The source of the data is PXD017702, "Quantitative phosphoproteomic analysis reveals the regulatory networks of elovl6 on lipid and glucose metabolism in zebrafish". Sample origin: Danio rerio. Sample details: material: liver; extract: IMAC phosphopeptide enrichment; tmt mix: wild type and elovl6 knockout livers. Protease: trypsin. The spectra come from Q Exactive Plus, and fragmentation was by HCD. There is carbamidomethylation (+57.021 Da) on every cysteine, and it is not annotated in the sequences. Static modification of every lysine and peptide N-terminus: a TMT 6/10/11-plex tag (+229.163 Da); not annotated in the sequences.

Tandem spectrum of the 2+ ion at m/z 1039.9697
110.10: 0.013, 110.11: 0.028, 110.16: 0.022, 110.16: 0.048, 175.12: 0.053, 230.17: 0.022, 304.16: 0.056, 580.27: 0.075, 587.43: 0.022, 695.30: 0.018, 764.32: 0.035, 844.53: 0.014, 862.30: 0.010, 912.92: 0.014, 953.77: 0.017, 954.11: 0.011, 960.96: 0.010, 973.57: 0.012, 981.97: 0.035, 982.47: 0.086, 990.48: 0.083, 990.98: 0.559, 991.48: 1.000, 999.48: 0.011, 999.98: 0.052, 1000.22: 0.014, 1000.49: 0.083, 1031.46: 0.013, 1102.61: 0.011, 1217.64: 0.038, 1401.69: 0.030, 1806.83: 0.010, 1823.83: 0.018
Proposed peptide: KQEEEDS[+79.9663]DFEER
Conf.: 0.99
Competing matches: -
Modified residues: phosphorylation on S7 | Formula: C78[13C]8H134N19[15N]2O36P | Calculated monoisotopic mass: 2077.9247 Da | Matched intensity: 78% | Cleavages seen: 9 of 11 | Organism: Danio rerio | Residues the ladder does not order: Q2-E3, F9-E10
Assignments:
175.12,y1
304.16,y2
580.27,y4
695.30,y5
862.30,y6
587.43,b1
844.53,b3
973.57,b4
1102.61,b5
1217.64,b6
764.32,y6-H3PO4
1401.69,b8-H3PO4
1806.83,b11-H3PO4
990.98,precursor-H3PO4²⁺
1031.46,precursor-NH3²⁺
230.17,cleaved tag
991.48,precursor-H3PO4²⁺ 13C